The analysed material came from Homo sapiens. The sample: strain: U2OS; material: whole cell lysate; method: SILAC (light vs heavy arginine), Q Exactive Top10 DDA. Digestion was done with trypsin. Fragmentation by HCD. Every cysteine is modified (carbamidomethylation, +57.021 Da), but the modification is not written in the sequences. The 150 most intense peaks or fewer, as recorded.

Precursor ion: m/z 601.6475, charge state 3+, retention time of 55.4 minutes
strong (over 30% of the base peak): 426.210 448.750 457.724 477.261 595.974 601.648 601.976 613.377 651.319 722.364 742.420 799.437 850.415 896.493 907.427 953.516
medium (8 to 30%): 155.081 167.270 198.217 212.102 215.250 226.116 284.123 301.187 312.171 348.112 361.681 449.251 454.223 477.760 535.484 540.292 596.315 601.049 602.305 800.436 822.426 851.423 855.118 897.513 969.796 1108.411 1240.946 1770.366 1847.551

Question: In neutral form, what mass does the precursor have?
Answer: Result 1801.921 Da; calc: (m/z − 1.00728) × 3.

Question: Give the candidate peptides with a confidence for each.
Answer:
1) [Gln->pyro-Glu]-QGTRPQAQGPGEGVRPGK: 99%

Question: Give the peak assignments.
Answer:
ion	m/z
y10	953.516
b4	426.210
y6	613.377
y8	799.437
y9	896.493
precursor-NH3^3	595.974
b8	850.415
y9^2	448.750
b6	651.319
precursor^3	601.648
y7	742.420
y10^2	477.261
b8 isotope	851.423
y9^2 isotope	449.251
b9^2	454.223
a8	822.426
b7^2	361.681
y10^2 isotope	477.760
y3	301.187
internal PGE	284.123
y8 isotope	800.436
internal PGEGVR	596.315
internal PQ	226.116
internal GP	155.081
internal GPG	212.102